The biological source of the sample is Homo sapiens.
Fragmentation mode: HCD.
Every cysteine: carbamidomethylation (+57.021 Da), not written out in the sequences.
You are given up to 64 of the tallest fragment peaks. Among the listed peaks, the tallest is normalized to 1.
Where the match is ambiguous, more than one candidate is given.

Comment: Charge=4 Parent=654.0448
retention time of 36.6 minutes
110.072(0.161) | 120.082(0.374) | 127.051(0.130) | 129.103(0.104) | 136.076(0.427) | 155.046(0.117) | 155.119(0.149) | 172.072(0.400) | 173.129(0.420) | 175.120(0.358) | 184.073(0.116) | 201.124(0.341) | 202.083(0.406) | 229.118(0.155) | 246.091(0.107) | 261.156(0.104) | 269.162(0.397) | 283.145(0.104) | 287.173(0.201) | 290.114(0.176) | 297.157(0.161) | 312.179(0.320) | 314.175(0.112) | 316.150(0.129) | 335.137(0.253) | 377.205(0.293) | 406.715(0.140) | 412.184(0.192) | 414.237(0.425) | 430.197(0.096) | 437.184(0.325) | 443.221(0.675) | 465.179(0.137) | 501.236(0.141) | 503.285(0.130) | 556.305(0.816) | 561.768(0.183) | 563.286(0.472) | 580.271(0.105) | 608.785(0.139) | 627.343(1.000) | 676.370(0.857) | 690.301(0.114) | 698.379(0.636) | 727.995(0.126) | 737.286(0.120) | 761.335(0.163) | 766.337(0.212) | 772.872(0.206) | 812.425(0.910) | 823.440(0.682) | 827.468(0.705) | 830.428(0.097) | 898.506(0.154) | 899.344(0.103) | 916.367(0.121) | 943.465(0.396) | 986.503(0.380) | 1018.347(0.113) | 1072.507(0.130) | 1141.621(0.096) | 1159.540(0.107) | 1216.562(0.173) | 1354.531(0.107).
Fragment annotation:
- y1 +R, 175.120
- y2 +H, 312.179
- y3 +M, 443.221
- y4 +L, 556.305
- y5 +A, 627.343
- y5(2+), 314.175
- y6 +A, 698.379
- y7 +N, 812.425
- y7(2+), 406.715
- y8 +M, 943.465
- y9 +E, 1072.507
- y10 +S, 1159.540
- y10(2+), 580.271
- y11 +G, 1216.562
- y11(2+), 608.785
- y15(2+), 772.872
- b2-H2O, 127.051
- b14-H2O(2+), 690.301
- int. SLD, 316.150
- imm(H), 110.072
Candidate sequences:
  GSLDINDGHCGTGLGSEMNAALMHR (0.99)
Monoisotopic mass: 2612.1530 Da
Error: -1.1 ppm
Intensity explained: 38%
Backbone bonds with an ion: 12 of 24
From protein: GRB2-related adapter protein 2 (GRAP2, O75791)
Neutral mass: 2612.150 Da
Order not fixed by the main ion series: G1-C10, G11-L14